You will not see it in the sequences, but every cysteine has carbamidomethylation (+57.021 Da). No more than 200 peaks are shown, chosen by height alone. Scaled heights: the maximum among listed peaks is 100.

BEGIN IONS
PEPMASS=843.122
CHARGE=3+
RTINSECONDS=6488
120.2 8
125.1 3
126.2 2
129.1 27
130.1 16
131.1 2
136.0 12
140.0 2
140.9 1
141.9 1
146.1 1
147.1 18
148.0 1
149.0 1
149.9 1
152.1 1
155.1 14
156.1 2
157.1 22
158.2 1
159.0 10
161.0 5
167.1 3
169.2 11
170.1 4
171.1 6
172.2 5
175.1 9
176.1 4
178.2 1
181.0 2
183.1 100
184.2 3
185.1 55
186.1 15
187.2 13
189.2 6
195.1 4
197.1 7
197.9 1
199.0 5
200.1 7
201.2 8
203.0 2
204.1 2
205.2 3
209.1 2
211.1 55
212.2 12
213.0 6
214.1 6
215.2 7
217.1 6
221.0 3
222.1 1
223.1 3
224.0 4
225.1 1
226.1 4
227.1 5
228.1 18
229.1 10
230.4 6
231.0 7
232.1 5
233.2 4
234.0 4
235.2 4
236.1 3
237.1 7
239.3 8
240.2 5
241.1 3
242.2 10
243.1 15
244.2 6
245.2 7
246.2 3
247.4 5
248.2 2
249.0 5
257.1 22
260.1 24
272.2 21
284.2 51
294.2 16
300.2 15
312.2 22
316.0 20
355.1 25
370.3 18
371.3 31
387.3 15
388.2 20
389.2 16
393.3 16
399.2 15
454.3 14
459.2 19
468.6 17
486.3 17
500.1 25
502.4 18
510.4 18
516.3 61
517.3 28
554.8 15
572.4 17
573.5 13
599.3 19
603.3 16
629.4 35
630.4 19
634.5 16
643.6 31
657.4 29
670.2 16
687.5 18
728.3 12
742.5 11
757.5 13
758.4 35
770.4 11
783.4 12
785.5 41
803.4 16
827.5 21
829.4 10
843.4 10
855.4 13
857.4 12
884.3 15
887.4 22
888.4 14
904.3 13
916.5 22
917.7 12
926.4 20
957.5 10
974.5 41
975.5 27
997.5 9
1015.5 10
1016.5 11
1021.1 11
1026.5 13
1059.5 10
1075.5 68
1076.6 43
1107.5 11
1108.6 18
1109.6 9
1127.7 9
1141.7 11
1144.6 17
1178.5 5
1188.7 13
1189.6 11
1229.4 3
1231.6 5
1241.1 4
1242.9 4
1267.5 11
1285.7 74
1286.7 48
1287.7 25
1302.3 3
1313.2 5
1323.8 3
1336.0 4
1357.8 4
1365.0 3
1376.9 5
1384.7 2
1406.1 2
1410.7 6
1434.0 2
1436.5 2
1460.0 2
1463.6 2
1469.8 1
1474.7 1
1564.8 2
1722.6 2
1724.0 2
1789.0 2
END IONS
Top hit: ALVAMLEGMVAGVPITSEEIGAQLK
Reliability: 99%
PTMs: none
Elemental formula: C111H191N27O35S2
Intensity explained: 42%
Bonds covered: 21 of 24
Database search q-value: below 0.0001
From protein: Chorismate synthase (aroC, A0QWQ9)
Residues: 14-38
Observed mass: 2526.344 Da
Peak labels: 129.1 (y1-H2O) | 147.1 (y1) | 157.1 (a2) | 167.1 (b2-H2O) | 185.1 (b2) | 242.2 (y2-H2O) | 243.1 (y2-NH3) | 260.1 (y2) | 284.2 (b3) | 388.2 (y3) | 459.2 (y4) | 486.3 (b5) | 516.3 (y5) | 517.3 (y5 13C) | 572.4 (b12++) | 599.3 (b6) | 629.4 (y6) | 630.4 (y6 13C) | 634.5 (y12-H2O++) | 643.6 (y12++) | 728.3 (b7) | 758.4 (y7) | 785.5 (b8) | 887.4 (y8) | 888.4 (y8 13C) | 916.5 (b9) | 974.5 (y9) | 975.5 (y9 13C) | 997.5 (b10-H2O or b20-H2O++) | 1015.5 (b10) | 1075.5 (y10) | 1076.6 (y10 13C) | 1188.7 (y11) | 1189.6 (y11 13C) | 1285.7 (y12) | 1286.7 (y12 13C) | 1384.7 (y13)

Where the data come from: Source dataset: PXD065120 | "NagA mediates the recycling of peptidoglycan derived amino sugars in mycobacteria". Species of origin: Mycolicibacterium smegmatis. Sample details: material: whole cells; medium: Middlebrook 7H9; time: mid-exponential phase (OD600 0.8); genotype: wild type. The protease here was trypsin. Spectrometer: Orbitrap Fusion. The fragment scans are low resolution (about ±0.5 m/z).